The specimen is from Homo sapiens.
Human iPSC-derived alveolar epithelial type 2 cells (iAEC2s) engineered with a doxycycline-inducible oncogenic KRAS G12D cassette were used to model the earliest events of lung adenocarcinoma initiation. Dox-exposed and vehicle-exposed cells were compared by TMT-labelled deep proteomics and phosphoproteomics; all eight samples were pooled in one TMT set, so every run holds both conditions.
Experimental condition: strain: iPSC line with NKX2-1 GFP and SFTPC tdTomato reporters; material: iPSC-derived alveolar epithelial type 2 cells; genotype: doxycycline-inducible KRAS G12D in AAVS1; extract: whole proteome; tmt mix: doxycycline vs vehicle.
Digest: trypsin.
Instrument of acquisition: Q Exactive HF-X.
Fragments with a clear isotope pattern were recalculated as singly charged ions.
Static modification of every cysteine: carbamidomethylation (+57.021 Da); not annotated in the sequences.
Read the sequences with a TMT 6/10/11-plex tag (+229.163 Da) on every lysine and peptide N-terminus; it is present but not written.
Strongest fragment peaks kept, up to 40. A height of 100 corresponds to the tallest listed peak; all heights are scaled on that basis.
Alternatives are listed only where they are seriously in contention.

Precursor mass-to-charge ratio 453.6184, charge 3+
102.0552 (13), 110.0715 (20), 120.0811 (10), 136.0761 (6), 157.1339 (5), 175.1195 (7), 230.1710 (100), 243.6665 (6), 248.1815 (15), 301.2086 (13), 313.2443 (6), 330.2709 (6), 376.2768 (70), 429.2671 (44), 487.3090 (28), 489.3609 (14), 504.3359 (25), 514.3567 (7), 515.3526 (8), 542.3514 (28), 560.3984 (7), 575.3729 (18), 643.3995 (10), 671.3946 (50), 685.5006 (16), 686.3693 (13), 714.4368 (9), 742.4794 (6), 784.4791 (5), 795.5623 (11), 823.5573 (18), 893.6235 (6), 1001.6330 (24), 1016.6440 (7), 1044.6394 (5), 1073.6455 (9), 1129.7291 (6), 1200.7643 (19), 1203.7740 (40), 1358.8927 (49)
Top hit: AQLELAQK (99%)
Modifications: only the fixed ones; Monoisotopic mass: 1357.8335 Da; Share of listed intensity explained: 54%; Backbone bonds with an ion: 7 of 7; Protein match: E3 ubiquitin-protein ligase BRE1A (RNF20, Q5VTR2); Residues: 849-856; Measured neutral mass: 1357.833 Da; Order taken from the database: none
Peak assignments: 102.0552: Imm-E; 230.1710: cleaved tag; 301.2086: b1; 376.2768: y1; 429.2671: b2; 487.3090: y2-NH3; 504.3359: y2; 514.3567: a3; 542.3514: b3; 575.3729: y3; 643.3995: a4; 671.3946: b4; 784.4791: b5